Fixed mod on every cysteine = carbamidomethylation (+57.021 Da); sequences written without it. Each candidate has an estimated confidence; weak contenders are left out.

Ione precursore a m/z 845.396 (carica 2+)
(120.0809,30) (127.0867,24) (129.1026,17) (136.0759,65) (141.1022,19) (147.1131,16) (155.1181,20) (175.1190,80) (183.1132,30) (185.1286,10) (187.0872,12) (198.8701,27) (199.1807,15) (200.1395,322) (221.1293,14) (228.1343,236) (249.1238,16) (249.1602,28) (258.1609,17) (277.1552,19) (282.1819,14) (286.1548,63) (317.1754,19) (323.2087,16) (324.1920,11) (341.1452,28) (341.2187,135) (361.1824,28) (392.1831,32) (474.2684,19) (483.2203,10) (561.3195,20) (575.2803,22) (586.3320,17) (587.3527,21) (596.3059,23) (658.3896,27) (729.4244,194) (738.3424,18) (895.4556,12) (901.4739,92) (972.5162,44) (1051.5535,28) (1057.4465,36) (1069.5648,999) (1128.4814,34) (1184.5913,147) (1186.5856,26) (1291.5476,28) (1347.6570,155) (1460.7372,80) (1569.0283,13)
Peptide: VWLYAGMMYGNEQK (prob. 90%)
Share of listed intensity explained: 9% | Bonds covered: 7 of 13 | Protein: Small ribosomal subunit protein uS3 (rpsC, A0A0B7H212) | Precursor neutral mass: 1688.777 Da | Stretches of unproven order: V1-W2, G6-M8, G10-Q13
Ion assignments: y1 (147.1131) | y5 (575.2803) | y6 (738.3424) | y9 (1057.4465) | y10 (1128.4814) | y11 (1291.5476) | b2 (286.1548) | y1-H2O (129.1026) | a2 (258.1609) | immonium Y (136.0759)
Another precursor seems to contribute: NILYDPAGDAALIADR, 2+, precursor 844.44. Ions: y1 (175.1190) | b2 (228.1343) | b3 (341.2187) | y3 (361.1824) | y4 (474.2684) | y5 (587.3527) | y6 (658.3896) | y7 (729.4244) | y9 (901.4739) | y10 (972.5162) | y11 (1069.5648) | y12 (1184.5913) | y13 (1347.6570) | y14 (1460.7372)

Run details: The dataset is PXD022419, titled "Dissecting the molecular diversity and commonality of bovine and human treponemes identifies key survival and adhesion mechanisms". Sample details: organism: Treponema phagedenis; material: cell pellet. The peptides result from digestion with trypsin. The peptides were measured on Q Exactive.